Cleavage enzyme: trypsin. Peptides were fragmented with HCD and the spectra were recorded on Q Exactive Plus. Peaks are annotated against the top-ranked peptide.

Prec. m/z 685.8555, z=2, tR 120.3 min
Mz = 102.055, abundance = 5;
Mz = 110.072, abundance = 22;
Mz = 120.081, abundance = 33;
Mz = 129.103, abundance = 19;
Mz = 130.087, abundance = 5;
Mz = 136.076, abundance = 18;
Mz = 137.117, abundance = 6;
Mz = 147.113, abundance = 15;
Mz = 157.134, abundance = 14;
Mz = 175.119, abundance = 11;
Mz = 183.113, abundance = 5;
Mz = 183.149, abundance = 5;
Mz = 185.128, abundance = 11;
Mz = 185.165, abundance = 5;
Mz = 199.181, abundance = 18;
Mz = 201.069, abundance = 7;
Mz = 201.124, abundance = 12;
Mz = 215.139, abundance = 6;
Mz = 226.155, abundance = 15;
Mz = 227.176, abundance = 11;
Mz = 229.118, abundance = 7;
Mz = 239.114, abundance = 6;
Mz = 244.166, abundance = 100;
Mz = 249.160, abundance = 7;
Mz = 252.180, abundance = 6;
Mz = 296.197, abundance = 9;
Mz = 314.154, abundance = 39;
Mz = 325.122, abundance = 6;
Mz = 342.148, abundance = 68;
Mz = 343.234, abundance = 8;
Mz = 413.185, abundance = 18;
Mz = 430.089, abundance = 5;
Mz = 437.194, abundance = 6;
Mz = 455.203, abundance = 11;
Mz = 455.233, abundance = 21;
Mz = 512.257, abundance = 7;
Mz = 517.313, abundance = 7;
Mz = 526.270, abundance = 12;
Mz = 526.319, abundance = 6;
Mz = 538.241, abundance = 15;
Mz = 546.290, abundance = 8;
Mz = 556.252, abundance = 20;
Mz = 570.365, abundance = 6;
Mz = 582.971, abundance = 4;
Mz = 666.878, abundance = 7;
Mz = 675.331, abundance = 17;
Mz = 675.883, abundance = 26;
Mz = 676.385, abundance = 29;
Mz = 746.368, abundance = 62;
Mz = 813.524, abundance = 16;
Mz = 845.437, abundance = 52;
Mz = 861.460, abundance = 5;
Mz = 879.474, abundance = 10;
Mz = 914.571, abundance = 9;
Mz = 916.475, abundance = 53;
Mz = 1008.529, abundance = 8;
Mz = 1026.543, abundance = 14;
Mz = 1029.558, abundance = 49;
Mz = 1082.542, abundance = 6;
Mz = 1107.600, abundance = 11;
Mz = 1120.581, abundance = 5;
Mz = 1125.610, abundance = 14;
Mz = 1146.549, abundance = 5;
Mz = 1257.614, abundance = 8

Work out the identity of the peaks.
175.119 [y1 +R] | 546.290 [y4 +ELE] | 675.331 [y5 +E] | 746.368 [y6 +A] | 845.437 [y7 +V] | 916.475 [y8 +A] | 1029.558 [y9 +L] | 1257.614 [y10 +C[Nethylmaleimide]] | 342.148 [b2 +LC[Nethylmaleimide]] | 455.233 [b3 +L] | 526.270 [b4 +A] | 314.154 [a2] | 413.185 [internal C[Nethylmaleimide]LA] | 512.257 [internal C[Nethylmaleimide]LAV] | 102.055 [E immonium]

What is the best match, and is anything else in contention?
LC[Nethylmaleimide]LAVAEELER
Reliability: 0.99
Competing matches: none